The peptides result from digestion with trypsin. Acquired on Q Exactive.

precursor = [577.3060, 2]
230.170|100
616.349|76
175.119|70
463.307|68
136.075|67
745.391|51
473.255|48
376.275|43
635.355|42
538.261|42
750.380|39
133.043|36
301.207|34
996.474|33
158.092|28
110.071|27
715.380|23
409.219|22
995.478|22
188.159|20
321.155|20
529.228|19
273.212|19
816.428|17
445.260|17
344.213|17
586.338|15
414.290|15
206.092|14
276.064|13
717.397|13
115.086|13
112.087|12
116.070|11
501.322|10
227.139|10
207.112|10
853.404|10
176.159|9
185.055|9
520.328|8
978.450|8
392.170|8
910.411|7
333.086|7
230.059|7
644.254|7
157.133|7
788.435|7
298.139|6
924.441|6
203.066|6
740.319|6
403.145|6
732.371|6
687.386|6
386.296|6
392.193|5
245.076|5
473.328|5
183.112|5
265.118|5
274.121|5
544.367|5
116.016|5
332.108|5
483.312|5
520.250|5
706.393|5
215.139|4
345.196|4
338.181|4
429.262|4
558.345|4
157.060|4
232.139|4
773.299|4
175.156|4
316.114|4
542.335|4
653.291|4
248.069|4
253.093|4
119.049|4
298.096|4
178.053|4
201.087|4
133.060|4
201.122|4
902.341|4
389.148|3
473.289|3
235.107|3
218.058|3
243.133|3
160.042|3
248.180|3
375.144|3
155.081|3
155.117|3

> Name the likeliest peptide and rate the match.
(tmt)-ALSDEAYR (near certain)

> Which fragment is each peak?
y1+ 175.119 | y2+ 338.181 | y3+ 409.219 | y4+ 538.261 | y5+ 653.291 | y6+ 740.319 | y7+ 853.404 | b1+ 301.207 | b2+ 414.290 | b3+ 501.322 | b4+ 616.349 | b5+ 745.391 | b6+ 816.428 | y1-NH3+ 158.092 | y2-NH3+ 321.155 | y3-NH3+ 392.193 | y4-H2O+ 520.250 | b3-H2O+ 483.312 | a1+ 273.212 | a2+ 386.296 | a3+ 473.328 | a5+ 717.397 | a6+ 788.435 | internal DEA 316.114 | internal SDE 332.108 | internal SDEA 403.145 | Imm-R-NH3 112.087 | Imm-Y 136.075 | whole tag 230.170